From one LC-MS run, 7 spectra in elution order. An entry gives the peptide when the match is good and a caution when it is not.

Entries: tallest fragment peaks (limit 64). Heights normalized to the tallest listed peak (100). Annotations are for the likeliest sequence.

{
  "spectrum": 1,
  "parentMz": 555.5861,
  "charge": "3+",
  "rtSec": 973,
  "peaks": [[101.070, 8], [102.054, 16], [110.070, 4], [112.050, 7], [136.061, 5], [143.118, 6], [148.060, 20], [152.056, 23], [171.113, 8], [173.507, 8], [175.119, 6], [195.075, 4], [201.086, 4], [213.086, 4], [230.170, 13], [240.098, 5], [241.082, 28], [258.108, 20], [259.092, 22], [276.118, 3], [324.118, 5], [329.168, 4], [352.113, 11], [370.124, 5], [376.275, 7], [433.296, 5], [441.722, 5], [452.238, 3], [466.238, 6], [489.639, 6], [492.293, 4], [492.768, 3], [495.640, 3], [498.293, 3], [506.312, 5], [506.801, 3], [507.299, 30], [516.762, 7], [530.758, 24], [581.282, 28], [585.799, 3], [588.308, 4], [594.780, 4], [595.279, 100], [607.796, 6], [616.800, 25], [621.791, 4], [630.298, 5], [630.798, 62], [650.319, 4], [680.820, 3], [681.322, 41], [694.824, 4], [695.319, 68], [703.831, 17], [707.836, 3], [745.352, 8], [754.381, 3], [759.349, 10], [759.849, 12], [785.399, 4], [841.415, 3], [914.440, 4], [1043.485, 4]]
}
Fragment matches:
mz,ion
595.279,b8^2
695.319,b10^2
630.798,b9^2
530.758,b7^2
259.092,y2-NH3
148.060,y1
258.108,y2-H2O
102.054,immonium E
230.170,cleaved tag
759.849,b11^2 iso1
759.349,b11^2
101.070,immonium Q
466.238,b6^2
914.440,b6-NH3
621.791,b9-H2O^2
201.086,int. EA
785.399,b5-NH3
1043.485,b7-NH3
276.118,y2
Peptide call: [TMT6plex]-ESAREEEEAEQE [confident]
Explained intensity: 52% | Backbone bonds with an ion: 6 of 11 | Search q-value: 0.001 | Precursor neutral mass: 1663.736 Da

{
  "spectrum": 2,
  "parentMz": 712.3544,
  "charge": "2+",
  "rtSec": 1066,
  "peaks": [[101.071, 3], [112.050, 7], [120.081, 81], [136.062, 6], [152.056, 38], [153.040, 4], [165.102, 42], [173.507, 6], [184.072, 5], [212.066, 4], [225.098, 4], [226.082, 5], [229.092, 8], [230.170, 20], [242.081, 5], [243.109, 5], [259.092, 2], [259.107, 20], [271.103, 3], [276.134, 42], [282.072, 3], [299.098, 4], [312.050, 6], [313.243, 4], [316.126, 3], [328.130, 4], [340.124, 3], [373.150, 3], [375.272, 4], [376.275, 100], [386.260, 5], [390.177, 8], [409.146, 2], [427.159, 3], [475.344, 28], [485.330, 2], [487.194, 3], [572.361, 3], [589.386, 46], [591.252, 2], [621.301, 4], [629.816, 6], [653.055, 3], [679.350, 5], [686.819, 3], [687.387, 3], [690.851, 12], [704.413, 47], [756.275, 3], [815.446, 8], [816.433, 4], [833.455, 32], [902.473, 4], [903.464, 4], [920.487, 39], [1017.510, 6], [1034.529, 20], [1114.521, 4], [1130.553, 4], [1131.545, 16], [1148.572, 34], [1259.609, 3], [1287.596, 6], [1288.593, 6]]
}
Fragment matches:
mz,ion
376.275,y1
120.081,immonium F
704.413,y4
589.386,y3
276.134,b2
920.487,y6
1148.572,y8
833.455,y5
475.344,y2
230.170,cleaved tag
1034.529,y7
259.107,b2-NH3
1131.545,y8-NH3
390.177,b3
229.092,int. NN
815.446,y5-H2O
1017.510,y7-NH3
629.816,y9-H2O^2
243.109,int. QN
902.473,y6-H2O
816.433,y5-NH3
1130.553,y8-H2O
903.464,y6-NH3
687.387,y4-NH3
487.194,b4-NH3
373.150,b3-NH3
572.361,y3-NH3
316.126,int. NNS
101.071,immonium Q
1259.609,y9-NH3
591.252,b5
Peptide call: FQNNSEDNVK[TMT6plex] [confident]
Explained intensity: 74% | Backbone bonds with an ion: 8 of 9 | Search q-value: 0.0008 | Precursor neutral mass: 1422.694 Da

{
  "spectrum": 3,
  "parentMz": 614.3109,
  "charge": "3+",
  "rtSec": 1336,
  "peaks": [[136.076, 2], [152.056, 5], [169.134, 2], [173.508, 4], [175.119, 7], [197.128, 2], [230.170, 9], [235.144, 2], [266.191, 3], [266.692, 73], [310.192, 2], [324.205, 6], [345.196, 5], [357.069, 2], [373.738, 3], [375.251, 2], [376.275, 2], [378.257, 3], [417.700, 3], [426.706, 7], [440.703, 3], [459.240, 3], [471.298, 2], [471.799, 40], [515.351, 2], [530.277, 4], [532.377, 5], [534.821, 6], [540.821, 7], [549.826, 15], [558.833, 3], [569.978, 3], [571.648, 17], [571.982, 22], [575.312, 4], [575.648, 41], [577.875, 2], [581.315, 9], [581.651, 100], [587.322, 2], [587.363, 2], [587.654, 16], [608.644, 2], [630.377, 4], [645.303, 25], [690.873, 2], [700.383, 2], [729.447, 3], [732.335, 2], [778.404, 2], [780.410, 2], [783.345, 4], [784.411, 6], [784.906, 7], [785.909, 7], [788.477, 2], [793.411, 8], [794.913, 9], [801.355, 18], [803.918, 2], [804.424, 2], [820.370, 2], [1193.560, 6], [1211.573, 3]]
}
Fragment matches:
mz,ion
581.651,precursor-H3PO4^3
266.692,y2^2
471.799,y6^2
645.303,b4
801.355,b6-H3PO4
549.826,y8-H3PO4^2
230.170,cleaved tag
175.119,y1
324.205,y3^2
345.196,b1
532.377,y2
630.377,y3-NH3
530.277,b3
1211.573,b10-H3PO4
729.447,y4-NH3
373.738,y4^2
459.240,b2
515.351,y2-NH3
732.335,b5
197.128,int. PV
169.134,int. PV-CO
Peptide call: [TMT6plex]-DNADSS[Phospho]PVVDK[TMT6plex]R [confident]
Explained intensity: 58% | Backbone bonds with an ion: 10 of 11 | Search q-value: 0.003 | Precursor neutral mass: 1839.911 Da

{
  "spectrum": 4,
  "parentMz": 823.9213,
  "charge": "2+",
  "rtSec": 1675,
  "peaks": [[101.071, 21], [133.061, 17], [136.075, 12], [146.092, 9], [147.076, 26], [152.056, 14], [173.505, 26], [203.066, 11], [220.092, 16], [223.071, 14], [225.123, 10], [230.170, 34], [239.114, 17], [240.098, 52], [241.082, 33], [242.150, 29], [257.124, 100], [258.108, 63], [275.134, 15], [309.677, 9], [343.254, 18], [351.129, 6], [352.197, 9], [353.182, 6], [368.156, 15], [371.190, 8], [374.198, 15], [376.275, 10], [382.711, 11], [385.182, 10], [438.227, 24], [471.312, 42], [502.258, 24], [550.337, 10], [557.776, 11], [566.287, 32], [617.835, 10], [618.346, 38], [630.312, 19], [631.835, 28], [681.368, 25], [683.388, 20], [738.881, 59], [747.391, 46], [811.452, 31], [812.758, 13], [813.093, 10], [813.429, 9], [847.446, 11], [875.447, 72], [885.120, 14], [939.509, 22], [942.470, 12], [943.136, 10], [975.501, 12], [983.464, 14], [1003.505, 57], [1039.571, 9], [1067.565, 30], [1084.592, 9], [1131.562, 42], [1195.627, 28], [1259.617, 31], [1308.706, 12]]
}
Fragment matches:
mz,ion
257.124,y2-H2O
875.447,b5
258.108,y2-NH3
1003.505,b6
747.391,b4
471.312,b2
1131.562,b7
618.346,b3
230.170,cleaved tag
811.452,b5-CH4SO
1259.617,b8
1067.565,b7-CH4SO
1195.627,b8-CH4SO
147.076,y1
939.509,b6-CH4SO
101.071,immonium Q
683.388,b4-CH4SO
343.254,b1
275.134,y2
1308.706,b9-CH4SO
385.182,int. QQQ
371.190,y3-NH3
Peptide call: [TMT6plex]-LQM[Oxidation]EQQQQLQQ [confident]
Explained intensity: 52% | Backbone bonds with an ion: 10 of 10 | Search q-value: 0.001 | Precursor neutral mass: 1645.828 Da

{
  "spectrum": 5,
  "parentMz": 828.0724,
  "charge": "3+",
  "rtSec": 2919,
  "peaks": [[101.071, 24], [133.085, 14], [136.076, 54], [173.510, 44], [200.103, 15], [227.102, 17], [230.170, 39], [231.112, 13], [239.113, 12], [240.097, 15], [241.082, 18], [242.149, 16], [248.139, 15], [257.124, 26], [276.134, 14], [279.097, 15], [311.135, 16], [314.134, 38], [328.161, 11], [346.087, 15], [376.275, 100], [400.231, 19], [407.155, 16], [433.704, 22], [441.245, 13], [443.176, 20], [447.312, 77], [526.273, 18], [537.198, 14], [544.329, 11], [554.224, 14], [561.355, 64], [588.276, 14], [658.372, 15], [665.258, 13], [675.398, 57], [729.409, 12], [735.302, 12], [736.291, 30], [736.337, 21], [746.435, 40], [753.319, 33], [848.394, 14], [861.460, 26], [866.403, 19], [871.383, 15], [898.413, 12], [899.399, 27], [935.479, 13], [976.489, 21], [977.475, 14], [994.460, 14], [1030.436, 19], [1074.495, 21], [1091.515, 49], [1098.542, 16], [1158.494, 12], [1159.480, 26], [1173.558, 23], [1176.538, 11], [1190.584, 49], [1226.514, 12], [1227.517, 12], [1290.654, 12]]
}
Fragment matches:
mz,ion
376.275,y1
447.312,y2
561.355,y3
675.398,y4
136.076,immonium Y
1091.515,y8
1190.584,y9
746.435,y5
230.170,cleaved tag
753.319,b6
736.291,b6-NH3
861.460,y6
257.124,int. QQ
101.071,a1
1173.558,y9-NH3
976.489,y7
1074.495,y8-NH3
866.403,b7
407.155,int. YDQ
242.149,int. LQ
346.087,int. DDD
658.372,y4-NH3
248.139,a2
279.097,int. YD
200.103,int. QA
994.460,b8
554.224,b4
276.134,b2
848.394,b7-H2O
537.198,b4-NH3
665.258,b5-NH3
441.245,int. QALQ
729.409,y5-NH3
735.302,b6-H2O
1176.538,b10-NH3
328.161,int. QQA
544.329,y3-NH3
Peptide call: QFYDQALQQAVVDDDANNAK[TMT6plex] [confident]
Explained intensity: 67% | Backbone bonds with an ion: 14 of 19 | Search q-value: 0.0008 | Precursor neutral mass: 2481.195 Da

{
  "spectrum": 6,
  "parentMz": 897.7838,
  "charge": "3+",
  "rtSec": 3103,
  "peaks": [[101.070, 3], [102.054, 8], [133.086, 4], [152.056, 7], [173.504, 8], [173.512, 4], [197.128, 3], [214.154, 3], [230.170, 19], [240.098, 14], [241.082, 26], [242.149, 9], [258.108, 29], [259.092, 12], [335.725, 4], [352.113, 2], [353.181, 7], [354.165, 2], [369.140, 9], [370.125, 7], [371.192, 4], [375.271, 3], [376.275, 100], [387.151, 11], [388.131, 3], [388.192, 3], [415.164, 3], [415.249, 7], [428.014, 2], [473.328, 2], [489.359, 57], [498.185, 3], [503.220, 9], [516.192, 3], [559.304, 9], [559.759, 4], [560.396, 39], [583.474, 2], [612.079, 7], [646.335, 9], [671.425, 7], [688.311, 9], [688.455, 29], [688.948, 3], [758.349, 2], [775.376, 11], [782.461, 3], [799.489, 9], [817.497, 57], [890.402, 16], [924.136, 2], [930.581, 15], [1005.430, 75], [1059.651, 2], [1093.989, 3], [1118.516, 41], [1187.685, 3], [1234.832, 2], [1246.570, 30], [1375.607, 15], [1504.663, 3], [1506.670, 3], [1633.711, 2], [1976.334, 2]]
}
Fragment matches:
mz,ion
376.275,y1
1005.430,b8
817.497,y5
489.359,y2
1118.516,b9
560.396,y3
1246.570,b10
688.455,y4
258.108,int. QE
241.082,int. EE-H2O
230.170,cleaved tag
890.402,b7
930.581,y6
1375.607,b11
240.098,int. QE-H2O
259.092,int. EE
387.151,int. QEE
775.376,b6
799.489,y5-H2O
646.335,b5
242.149,int. LQ
369.140,int. QEE-H2O
559.304,b4
102.054,immonium E
415.249,b2
671.425,y4-NH3
370.125,int. EEE-H2O
353.181,int. LQE-H2O
371.192,int. LQE
388.131,int. EEE
1187.685,y8
516.192,int. QEEE
101.070,immonium Q
214.154,int. LQ-CO
1504.663,b12
1633.711,b13
758.349,b6-NH3
Peptide call: [TMT6plex]-GQGSSEDDLQEEEQIEQAIK[TMT6plex] [confident]
Explained intensity: 87% | Backbone bonds with an ion: 17 of 19 | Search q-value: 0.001 | Precursor neutral mass: 2690.330 Da

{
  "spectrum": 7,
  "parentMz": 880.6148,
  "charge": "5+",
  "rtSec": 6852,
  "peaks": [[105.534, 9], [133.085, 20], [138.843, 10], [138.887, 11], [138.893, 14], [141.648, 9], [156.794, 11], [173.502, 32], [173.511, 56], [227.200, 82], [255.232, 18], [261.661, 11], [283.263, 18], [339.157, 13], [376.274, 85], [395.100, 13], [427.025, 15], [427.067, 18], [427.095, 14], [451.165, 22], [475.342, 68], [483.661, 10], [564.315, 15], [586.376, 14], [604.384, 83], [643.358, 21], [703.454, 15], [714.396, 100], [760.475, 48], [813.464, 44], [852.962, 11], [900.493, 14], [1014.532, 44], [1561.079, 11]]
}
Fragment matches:
mz,ion
714.396,b5
376.274,y1
604.384,y3
475.342,y2
760.475,y5
1014.532,b8
813.464,b6
643.358,b4
703.454,y4
586.376,y3-H2O
900.493,b7
Peptide call: [TMT6plex]-VQGEAVSNIQENTQT[Phospho]PTVQEESEEEEVDETGVEVK[TMT6plex] [tentative]; alternatively [TMT6plex]-VQGEAVSNIQENTQTPTVQEES[Phospho]EEEEVDETGVEVK[TMT6plex] [doubtful]; alternatively [TMT6plex]-VQGEAVSNIQENT[Phospho]QTPTVQEESEEEEVDETGVEVK[TMT6plex] [doubtful]; alternatively [TMT6plex]-VQGEAVSNIQENTQTPT[Phospho]VQEESEEEEVDETGVEVK[TMT6plex] [doubtful]
Precursor neutral mass: 4398.038 Da

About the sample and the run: Source organism: Homo sapiens. Phosphoproteomic comparison of non-functioning pituitary neuroendocrine tumours grouped as non-invasive/non-recurrent, invasive and recurrent, aiming to find phosphorylation markers of recurrence after surgery. Tumour lysates were pooled per subgroup, TMT 4-plex labelled, combined, fractionated into 12 fractions and each fraction run in duplicate. Sample conditions: material: pituitary tumour tissue; clinical group: non-functioning pituitary tumour; extract: TiO2 phosphopeptide enrichment; tmt channels: non-invasive/non-recurrent (126), invasive (127, 129), recurrent (130); fraction: bRPLC fraction 5. Digestion was done with trypsin. Fragment spectra were generated by HCD and measured on LTQ Orbitrap.